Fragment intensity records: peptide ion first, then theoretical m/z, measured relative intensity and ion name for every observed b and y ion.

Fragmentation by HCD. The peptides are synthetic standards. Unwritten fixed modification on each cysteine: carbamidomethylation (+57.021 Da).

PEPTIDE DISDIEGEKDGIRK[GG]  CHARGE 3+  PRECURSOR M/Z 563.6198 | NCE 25
229.118 80 b2
316.150 10 b3
508.778 20 y8^2+
573.299 40 y9^2+
587.362 10 y4
629.841 50 y10^2+
687.355 70 y11^2+
730.871 999 y12^2+

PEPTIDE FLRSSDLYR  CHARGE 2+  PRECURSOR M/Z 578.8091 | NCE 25
175.119 320 y1
261.160 50 b2
338.182 30 y2
417.261 80 b3
448.733 50 y7^2+
451.266 959 y3
504.293 20 b4
505.275 20 y8^2+
566.293 10 y4
653.325 30 y5
706.352 999 b6
740.357 150 y6
819.436 150 b7
982.499 230 b8

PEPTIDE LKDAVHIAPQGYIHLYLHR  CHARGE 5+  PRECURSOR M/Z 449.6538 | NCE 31
156.593 33 y2^2+
175.119 445 y1
242.186 76 b2
280.161 87 y6^3+
294.666 22 y4^2+
312.178 315 y2
317.856 33 y7^3+
332.692 434 b6^2+
351.208 65 y5^2+
357.213 33 b3
372.210 22 y8^3+
389.235 217 b7^2+
391.217 22 y9^3+
419.738 999 y6^2+
424.753 662 b8^2+
425.262 608 y3
428.250 33 b4
466.254 130 y11^3+
473.279 76 b9^2+
476.280 228 y7^2+
515.284 22 b14^3+
527.319 109 b5
557.811 98 y8^2+
565.819 33 b11^2+
573.314 22 y14^3+
586.322 478 y9^2+
588.325 945 y4
647.351 33 b12^2+
650.352 33 y10^2+
664.378 369 b6
668.359 22 y17^3+
698.878 119 y11^2+
701.409 825 y5
734.396 33 y12^2+
777.462 65 b7
838.468 380 y6
848.499 206 b8
951.552 65 y7
1114.616 11 y8
1171.637 33 y9

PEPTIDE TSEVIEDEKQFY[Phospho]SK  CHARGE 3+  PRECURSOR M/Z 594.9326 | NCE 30
147.113 100 y1
189.087 390 b2
234.145 160 y2
318.130 150 b3
417.198 70 b4
440.702 60 y6^2+
477.174 200 y3
505.223 110 y7^2+
562.737 180 y8^2+
624.243 210 y4
627.258 280 y9^2+
683.800 999 y10^2+
733.334 769 y11^2+
752.302 70 y5
797.855 529 y12^2+
841.371 370 y13^2+
880.396 120 y6
1009.439 100 y7
1124.466 150 y8
1253.509 150 y9
1366.593 90 y10

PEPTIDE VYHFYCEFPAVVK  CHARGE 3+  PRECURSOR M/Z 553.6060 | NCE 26
147.113 40 y1
246.181 70 y2
257.173 270 y5^2+
330.708 70 y6^2+
345.250 40 y3
400.198 60 b3
416.287 60 y4
435.684 70 b6^2+
475.244 30 y8^2+
500.205 150 b7^2+
513.340 999 y5
547.266 80 b4
573.739 30 b8^2+
660.408 240 y6
698.840 30 y11^2+
710.330 120 b5
780.371 60 y12^2+
789.451 130 y7
870.360 80 b6
949.481 30 y8
999.403 310 b7
1146.471 50 b8

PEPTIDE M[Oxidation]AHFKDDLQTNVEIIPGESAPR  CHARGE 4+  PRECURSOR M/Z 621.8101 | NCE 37
175.119 90 y1
219.080 20 b2
272.172 80 y2
343.209 30 y3
356.139 60 b3
357.182 410 y7^2+
430.241 180 y4
503.207 20 b4
551.753 40 b9^2+
559.283 110 y5
602.277 40 b10^2+
616.305 450 y6
631.302 20 b5
659.298 110 b11^2+
708.832 110 b12^2+
713.358 999 y7
773.354 70 b13^2+
826.442 30 y8
829.896 20 b14^2+
861.356 20 b7
927.466 20 y17^2+
974.440 40 b8
1102.499 40 b9
1203.546 20 b10
1317.589 20 b11

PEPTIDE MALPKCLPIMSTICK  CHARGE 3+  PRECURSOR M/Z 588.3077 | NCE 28
147.113 70 y1
203.085 460 b2
307.143 240 y2
316.169 250 b3
351.177 30 b6^2+
370.177 60 y6^2+
407.719 100 b7^2+
413.222 30 b4
420.228 110 y3
456.246 380 b8^2+
475.246 330 y8^2+
512.788 40 b9^2+
521.275 130 y4
531.788 30 y9^2+
541.317 20 b5
578.308 20 b10^2+
608.307 629 y5
621.824 10 b11^2+
675.851 80 y11^2+
701.347 130 b6
724.377 859 y12^2+
739.348 999 y6
780.919 240 y13^2+
814.431 470 b7
816.438 190 y14^2+
852.432 190 y7
911.484 20 b8
949.485 400 y8
1024.568 160 b9
1062.569 40 y9
1222.599 80 y10

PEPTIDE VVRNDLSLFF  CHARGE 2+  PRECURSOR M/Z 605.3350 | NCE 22
166.086 170 y1
313.155 509 y2
426.239 30 y3
449.261 140 b8^2+
513.271 20 y4
522.795 220 b9^2+
697.399 70 b6
784.431 140 b7
897.515 999 b8
1011.526 20 y8
1044.584 250 b9

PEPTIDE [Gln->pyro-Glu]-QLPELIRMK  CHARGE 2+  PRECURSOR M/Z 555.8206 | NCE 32
147.113 20 y1
225.123 20 b2
278.153 20 y2
322.176 50 b3
330.715 10 y5^2+
434.254 130 y3
443.763 999 y7^2+
451.219 70 b4
547.338 180 y4
564.303 20 b5
660.423 220 y5
789.465 160 y6
833.488 20 b7
886.518 90 y7
964.528 10 b8

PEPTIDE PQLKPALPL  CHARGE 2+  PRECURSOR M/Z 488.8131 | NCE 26
132.102 120 y1
226.119 140 b2
229.155 999 y2
339.203 90 b3
342.239 30 y3
374.739 50 b7^2+
423.266 100 b8^2+
467.298 90 b4
510.329 30 y5
635.388 40 b6
638.424 40 y6
748.472 759 b7
751.508 130 y7
879.566 20 y8

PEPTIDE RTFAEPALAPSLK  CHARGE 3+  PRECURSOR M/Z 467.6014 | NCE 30
147.113 60 y1
222.644 30 y4^2+
258.156 20 b2
260.197 60 y2
303.156 30 b5^2+
347.229 40 y3
351.682 40 b6^2+
398.750 350 y8^2+
405.224 140 b3
444.282 500 y4
476.262 410 b4
515.319 260 y5
605.304 999 b5
628.403 360 y6
699.440 230 y7
773.394 250 b7
796.493 210 y8
886.478 20 b8